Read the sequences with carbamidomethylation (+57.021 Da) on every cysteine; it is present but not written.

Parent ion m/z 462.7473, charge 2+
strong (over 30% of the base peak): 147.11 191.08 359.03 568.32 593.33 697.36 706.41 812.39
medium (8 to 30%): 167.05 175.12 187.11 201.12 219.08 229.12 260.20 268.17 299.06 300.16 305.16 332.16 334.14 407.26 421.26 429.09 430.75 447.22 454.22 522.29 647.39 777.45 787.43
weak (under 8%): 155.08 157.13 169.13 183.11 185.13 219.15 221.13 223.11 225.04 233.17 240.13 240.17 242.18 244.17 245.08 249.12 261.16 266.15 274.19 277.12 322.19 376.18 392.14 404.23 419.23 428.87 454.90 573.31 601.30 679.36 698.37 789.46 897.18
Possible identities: {"M[+15.9949]AIADFLK": "99%"}
Mods: oxidation on M1 | Chemical formula: C42H69N9O12S | Mass error: +1.5 ppm | Cleavages seen: 7 of 7 | From protein: Methionyl-tRNA formyltransferase (fmt, Q6MJL7) | Position in protein: 299-306 | Taxon: Bdellovibrio bacteriovorus | Neutral mass: 923.480 Da | Residues the ladder does not order: none
What each peak is: 147.11: y1, 155.08: b2-CH4SO, 191.08: a2, 219.08: b2, 242.18: y2-H2O, 260.20: y2, 268.17: b3-CH4SO, 300.16: int. IAD, 332.16: b3, 334.14: int. ADF, 407.26: y3, 430.75: parent-CH4SO++, 447.22: int. IADF, 522.29: y4, 593.33: y5, 601.30: b6-CH4SO, 706.41: y6, 777.45: y7

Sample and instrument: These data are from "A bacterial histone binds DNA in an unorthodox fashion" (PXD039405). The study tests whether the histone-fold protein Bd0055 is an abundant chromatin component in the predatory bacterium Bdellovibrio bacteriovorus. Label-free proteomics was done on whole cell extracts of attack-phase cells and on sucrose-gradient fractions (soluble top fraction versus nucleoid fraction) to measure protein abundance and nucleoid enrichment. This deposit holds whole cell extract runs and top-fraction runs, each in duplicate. Sample details: organism: Bdellovibrio bacteriovorus; material: cells; extract: whole cell extract; method: Q Exactive, HCD, 120 min gradient. enzyme=trypsin. For these spectra the fragmentation method was HCD.